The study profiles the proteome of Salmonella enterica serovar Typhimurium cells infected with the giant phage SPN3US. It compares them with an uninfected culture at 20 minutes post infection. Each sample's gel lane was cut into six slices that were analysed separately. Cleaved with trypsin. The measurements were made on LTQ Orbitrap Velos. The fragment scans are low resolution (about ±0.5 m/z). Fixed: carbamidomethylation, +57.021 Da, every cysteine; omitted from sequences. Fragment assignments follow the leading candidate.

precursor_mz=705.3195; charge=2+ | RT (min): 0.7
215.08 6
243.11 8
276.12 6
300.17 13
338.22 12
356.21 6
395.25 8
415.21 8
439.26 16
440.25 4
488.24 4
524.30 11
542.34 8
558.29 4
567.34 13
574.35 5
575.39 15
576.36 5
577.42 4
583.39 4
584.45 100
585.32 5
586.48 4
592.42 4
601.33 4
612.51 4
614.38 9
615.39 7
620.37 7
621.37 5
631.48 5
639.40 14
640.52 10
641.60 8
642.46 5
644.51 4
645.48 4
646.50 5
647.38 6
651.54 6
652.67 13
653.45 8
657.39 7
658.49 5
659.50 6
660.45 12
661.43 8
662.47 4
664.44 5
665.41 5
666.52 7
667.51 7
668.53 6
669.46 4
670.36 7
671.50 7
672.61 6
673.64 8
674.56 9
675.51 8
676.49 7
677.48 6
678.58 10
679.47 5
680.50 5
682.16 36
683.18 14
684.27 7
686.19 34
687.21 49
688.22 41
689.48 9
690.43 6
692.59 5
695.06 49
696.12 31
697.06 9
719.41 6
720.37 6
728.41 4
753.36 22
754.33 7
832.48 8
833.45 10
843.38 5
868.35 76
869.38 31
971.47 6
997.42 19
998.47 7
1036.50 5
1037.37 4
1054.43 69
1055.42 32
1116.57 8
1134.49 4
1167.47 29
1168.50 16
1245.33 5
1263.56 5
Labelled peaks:
276.12: y2
439.26: y3
567.34: y4
682.16: y5
753.36: y6
868.35: y7
997.42: y8
1054.43: y9
1167.47: y10
584.45: y10²⁺
243.11: b2
356.21: b3
542.34: b5
657.39: b6
728.41: b7
843.38: b8
971.47: b9
1134.49: b10
1036.50: y9-H2O
575.39: y10-H2O²⁺
338.22: b3-H2O
395.25: b4-H2O
524.30: b5-H2O
1116.57: b10-H2O
215.08: a2
440.25: y3 isotope
683.18: y5 isotope
754.33: y6 isotope
869.38: y7 isotope
998.47: y8 isotope
1055.42: y9 isotope
1168.50: y10 isotope
Match: EILGEDADQYEK, 0.99
Formula: C60H92N14O25; Error: -8.1 ppm; Matched intensity: 50%; Backbone bonds with an ion: 9 of 11; Neutral mass: 1408.624 Da; Order not shown by the fragments: E1-I2, E11-K12